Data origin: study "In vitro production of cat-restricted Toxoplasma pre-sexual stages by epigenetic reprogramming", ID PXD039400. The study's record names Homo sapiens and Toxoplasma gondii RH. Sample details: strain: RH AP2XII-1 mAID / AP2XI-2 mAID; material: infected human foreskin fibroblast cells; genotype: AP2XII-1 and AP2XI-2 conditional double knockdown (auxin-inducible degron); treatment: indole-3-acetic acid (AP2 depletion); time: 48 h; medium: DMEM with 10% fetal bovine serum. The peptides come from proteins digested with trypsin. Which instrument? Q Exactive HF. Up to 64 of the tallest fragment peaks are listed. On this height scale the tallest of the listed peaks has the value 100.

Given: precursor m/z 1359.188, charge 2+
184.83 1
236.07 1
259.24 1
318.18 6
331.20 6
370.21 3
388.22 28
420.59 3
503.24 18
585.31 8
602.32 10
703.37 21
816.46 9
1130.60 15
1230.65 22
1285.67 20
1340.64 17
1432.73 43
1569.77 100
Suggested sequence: FGIVEGLMTTVHAMTANQLTVDGPSK
Estimated probability: 0.90
Monoisotopic mass: 2716.3564 Da
Share of listed intensity explained: 93%
Bond coverage: 10 of 25
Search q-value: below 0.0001
Peak identities:
ion	m/z
y15	1569.77
y14	1432.73
y4	388.22
y12	1230.65
y7	703.37
b12	1285.67
y5	503.24
b11-H2O	1130.60
y6	602.32
y8	816.46
b6-H2O	585.31
b3	318.18
y3	331.20
y4-H2O	370.21